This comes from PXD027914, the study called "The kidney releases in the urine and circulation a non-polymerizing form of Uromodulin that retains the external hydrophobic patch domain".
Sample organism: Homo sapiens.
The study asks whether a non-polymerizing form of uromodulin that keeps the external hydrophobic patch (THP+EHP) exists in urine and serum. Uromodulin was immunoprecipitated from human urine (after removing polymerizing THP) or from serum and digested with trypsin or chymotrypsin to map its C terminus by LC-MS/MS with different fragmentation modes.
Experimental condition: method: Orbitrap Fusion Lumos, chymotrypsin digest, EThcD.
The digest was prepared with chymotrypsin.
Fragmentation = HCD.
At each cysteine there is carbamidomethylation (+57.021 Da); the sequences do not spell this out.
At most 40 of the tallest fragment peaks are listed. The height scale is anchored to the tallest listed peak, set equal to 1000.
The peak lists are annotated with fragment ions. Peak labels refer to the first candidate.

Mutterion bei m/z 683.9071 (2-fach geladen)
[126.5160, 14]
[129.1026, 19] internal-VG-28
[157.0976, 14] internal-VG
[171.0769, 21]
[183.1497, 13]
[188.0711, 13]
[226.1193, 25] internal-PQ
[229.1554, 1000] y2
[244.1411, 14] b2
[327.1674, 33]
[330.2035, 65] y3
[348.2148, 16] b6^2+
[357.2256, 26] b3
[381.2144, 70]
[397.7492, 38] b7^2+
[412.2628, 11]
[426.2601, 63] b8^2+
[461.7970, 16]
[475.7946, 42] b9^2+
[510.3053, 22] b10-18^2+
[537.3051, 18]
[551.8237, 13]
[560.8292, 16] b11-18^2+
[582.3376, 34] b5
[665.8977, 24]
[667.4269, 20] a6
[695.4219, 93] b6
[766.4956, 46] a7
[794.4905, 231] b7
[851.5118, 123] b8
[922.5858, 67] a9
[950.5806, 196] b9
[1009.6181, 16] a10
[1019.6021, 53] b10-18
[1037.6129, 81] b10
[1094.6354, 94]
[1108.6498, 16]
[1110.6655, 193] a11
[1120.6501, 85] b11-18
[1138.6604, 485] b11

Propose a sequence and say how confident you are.
SRLPQLVGVSTPL
Probability: 99%